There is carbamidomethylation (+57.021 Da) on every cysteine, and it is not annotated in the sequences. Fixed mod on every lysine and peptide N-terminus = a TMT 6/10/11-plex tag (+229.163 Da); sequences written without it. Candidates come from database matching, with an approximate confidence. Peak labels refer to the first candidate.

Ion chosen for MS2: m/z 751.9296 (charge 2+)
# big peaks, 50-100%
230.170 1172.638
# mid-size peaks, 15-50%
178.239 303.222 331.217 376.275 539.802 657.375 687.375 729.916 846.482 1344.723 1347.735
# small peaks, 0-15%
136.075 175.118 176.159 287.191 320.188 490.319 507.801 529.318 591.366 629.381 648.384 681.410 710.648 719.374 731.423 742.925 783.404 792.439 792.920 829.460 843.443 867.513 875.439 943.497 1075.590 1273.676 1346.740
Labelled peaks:
| m/z | ion |
|---|---|
| 175.12 | y1+ |
| 846.48 | y8+ |
| 1075.59 | y10+ |
| 1172.64 | y11+ |
| 331.22 | b1+ |
| 529.32 | b3+ |
| 657.38 | b4+ |
| 867.51 | b6+ |
| 731.42 | y7-H2O+ |
| 829.46 | y8-NH3+ |
| 303.22 | a1+ |
| 629.38 | a4+ |
| 742.93 | precursor-H2O++ |
| 230.17 | intact tag |
Leading candidate: TPTQPLLGSGFR (prob. 99%)
Theoretical neutral mass: 1501.8456 Da
Share of listed intensity explained: 50%
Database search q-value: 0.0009
Organism: Felis catus

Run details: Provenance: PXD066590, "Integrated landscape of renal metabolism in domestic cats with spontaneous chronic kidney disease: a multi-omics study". Species: Felis catus. The sample: material: kidney medulla. Protease: trypsin. Measurements were performed with Orbitrap Fusion Lumos as the instrument.